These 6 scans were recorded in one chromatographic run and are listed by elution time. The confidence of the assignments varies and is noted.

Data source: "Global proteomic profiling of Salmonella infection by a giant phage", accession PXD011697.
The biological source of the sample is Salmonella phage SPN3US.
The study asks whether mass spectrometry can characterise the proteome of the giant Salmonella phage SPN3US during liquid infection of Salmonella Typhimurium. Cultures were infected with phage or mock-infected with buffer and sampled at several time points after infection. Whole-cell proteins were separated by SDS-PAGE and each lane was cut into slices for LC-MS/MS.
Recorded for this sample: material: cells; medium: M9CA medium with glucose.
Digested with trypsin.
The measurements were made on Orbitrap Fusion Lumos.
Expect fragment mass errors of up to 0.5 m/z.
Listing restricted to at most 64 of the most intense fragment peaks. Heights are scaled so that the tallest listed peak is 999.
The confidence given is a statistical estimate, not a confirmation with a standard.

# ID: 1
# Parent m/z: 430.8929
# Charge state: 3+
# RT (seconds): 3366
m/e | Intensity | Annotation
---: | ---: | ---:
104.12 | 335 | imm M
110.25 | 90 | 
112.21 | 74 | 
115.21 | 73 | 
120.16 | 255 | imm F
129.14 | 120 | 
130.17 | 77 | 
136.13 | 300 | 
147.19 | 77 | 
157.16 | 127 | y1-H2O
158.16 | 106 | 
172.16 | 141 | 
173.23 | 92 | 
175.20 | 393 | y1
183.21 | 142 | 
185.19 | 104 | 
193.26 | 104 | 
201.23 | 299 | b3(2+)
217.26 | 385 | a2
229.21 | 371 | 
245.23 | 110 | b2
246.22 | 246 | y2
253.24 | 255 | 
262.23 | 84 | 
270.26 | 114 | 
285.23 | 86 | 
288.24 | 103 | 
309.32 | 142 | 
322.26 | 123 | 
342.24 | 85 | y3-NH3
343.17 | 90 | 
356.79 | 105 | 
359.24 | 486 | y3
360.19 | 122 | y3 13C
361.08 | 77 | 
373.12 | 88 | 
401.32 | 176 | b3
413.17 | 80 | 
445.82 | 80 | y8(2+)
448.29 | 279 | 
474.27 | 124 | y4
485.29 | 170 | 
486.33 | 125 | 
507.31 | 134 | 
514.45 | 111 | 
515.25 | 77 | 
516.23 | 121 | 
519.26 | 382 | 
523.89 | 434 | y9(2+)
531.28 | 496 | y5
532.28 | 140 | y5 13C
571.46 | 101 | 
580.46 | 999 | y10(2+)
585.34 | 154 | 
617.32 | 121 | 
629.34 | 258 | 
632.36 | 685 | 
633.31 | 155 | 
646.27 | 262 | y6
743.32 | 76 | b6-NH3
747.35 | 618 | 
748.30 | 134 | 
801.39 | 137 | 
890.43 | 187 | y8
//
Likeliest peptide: MLRPFN(+0.98)GDIAR (0.95)
Intensity explained: 45%

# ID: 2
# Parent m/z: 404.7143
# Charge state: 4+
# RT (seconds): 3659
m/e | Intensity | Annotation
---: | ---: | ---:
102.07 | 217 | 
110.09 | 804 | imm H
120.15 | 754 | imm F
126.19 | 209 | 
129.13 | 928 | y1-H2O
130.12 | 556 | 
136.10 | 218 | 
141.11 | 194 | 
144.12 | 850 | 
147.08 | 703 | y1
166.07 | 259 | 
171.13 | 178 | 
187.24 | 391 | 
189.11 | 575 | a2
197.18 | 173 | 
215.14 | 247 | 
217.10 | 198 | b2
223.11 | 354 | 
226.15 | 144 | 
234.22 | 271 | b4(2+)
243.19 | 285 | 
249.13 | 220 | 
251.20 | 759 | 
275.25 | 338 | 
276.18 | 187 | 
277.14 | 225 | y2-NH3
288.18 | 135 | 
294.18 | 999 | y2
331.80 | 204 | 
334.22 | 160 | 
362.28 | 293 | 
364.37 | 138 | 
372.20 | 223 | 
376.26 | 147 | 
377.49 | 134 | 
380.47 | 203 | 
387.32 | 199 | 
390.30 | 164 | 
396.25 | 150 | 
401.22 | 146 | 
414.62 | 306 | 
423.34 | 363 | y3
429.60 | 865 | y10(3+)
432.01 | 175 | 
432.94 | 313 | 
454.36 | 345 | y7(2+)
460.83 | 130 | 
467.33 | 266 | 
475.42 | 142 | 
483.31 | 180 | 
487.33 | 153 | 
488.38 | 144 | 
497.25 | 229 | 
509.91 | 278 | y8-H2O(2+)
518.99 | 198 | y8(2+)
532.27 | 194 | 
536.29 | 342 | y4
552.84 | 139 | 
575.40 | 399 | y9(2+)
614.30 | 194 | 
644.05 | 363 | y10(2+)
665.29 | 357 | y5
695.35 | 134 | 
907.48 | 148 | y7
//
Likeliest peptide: DTLHLEGK(+57.02)ELEFK (0.70); else other (0.30)

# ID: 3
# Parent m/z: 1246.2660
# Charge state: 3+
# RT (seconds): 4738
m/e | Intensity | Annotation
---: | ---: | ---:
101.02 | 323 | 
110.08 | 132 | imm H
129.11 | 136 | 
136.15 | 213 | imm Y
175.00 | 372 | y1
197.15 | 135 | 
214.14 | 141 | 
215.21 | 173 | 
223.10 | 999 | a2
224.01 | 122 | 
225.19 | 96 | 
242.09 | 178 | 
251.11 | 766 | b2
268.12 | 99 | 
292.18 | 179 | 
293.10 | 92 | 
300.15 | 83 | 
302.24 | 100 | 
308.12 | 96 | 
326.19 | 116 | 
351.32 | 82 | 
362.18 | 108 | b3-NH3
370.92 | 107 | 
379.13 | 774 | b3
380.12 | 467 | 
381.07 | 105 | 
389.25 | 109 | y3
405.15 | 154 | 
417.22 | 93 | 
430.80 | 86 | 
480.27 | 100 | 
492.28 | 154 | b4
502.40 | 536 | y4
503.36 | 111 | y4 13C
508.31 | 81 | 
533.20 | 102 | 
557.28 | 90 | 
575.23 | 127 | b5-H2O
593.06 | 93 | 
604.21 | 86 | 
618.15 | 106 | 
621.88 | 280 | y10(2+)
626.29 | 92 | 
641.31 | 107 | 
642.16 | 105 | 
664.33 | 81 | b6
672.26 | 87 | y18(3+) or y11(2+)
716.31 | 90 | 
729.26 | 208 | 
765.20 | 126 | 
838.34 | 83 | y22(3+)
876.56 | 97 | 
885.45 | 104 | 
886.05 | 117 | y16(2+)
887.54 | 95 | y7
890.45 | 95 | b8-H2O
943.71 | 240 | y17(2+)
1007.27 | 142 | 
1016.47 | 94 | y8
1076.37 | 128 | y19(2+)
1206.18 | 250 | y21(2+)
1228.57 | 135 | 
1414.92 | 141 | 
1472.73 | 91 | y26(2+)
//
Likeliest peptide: SYQLTAEDFGLTPYHQDQ(+0.98)LAGGTPEENRDILTR (0.55); else SYQLTAEDFGLTPYHQ(+0.98)DQLAGGTPEENRDILTR (0.35)
The peaks do not settle the modification site.

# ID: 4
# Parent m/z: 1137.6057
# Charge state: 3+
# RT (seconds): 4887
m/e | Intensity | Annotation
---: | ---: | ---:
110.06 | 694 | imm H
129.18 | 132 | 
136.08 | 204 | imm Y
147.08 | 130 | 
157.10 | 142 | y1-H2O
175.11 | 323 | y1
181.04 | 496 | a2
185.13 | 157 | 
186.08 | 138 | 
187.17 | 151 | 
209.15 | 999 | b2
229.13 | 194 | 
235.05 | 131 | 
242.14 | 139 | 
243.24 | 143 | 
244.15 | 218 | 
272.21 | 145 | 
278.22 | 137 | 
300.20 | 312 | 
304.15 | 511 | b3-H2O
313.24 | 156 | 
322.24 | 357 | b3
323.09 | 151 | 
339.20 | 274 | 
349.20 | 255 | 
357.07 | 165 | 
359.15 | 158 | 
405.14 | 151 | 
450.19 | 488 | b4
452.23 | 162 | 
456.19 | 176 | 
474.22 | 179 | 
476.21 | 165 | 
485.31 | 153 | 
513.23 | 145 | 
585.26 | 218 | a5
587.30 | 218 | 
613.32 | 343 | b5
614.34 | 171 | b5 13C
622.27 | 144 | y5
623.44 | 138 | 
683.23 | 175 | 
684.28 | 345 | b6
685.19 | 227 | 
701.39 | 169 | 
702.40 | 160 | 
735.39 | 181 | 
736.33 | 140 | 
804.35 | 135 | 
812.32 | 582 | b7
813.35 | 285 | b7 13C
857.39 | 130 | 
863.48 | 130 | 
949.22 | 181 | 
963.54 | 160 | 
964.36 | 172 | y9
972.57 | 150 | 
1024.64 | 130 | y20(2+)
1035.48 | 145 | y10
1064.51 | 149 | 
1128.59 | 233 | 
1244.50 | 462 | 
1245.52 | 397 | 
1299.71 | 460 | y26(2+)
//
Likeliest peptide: HALQYAQPGLALVGDAAHTIHPLAGQ(+0.98)GVNLGYR isolated at M+1 (0.50); else HALQYAQPGLALVGDAAHTIHPLAGQGVN(+0.98)LGYR isolated at M+1 (0.20); else HALQYAQPGLALVGDAAHTIHPLAGQGVNLGYR isolated at M+2 (0.20)
Either deamidation, or the instrument picked a heavier isotope.

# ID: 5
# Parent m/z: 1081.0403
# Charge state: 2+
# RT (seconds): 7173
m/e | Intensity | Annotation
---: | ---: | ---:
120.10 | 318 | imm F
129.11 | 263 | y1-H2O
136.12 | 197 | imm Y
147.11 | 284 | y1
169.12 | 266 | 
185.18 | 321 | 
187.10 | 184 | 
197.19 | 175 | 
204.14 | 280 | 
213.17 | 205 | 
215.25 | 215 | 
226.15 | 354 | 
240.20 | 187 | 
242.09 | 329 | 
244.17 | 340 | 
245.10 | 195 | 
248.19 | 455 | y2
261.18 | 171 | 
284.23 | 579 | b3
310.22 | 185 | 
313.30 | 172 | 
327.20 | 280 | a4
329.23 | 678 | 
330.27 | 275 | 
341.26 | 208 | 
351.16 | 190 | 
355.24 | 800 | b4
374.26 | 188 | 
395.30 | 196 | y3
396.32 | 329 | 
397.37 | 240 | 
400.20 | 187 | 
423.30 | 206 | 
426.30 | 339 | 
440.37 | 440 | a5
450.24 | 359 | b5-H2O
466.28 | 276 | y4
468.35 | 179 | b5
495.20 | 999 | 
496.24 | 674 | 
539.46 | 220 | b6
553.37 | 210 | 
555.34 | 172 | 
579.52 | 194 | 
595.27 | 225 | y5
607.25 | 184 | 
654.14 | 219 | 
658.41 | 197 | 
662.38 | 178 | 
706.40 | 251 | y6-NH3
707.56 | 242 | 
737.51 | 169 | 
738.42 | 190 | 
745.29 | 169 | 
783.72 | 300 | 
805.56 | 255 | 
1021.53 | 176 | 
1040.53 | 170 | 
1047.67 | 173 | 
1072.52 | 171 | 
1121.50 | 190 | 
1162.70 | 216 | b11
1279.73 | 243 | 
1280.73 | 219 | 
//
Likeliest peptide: LGLALAEDEIDYLQEAFTK + a sodium ion in place of a proton (+21.982 Da) (site open) (0.90)

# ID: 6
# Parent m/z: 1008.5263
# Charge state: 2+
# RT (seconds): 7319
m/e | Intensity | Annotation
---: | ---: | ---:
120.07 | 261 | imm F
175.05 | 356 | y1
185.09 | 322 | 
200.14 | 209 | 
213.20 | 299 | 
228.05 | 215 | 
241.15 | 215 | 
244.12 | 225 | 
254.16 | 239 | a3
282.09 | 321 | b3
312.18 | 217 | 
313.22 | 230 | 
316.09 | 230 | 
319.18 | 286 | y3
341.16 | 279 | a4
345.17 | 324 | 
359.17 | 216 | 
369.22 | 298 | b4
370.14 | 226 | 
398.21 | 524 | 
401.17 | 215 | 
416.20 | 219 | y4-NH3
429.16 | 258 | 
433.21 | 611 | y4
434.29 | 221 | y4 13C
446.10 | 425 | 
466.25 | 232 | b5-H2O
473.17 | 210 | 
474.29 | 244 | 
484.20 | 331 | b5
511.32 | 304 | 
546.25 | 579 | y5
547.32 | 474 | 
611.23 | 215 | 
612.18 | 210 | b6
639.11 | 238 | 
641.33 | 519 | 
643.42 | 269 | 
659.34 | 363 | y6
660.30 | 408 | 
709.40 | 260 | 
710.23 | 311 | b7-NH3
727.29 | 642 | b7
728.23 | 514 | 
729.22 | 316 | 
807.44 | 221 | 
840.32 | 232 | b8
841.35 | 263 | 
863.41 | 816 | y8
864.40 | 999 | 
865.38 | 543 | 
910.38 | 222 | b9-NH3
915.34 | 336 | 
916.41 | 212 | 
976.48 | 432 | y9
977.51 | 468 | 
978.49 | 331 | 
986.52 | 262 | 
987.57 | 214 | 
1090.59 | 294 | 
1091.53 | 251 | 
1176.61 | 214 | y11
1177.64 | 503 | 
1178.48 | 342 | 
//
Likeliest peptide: (-18.01)-EGISDQDLSLLGFILNSGR (0.65); else other (0.35)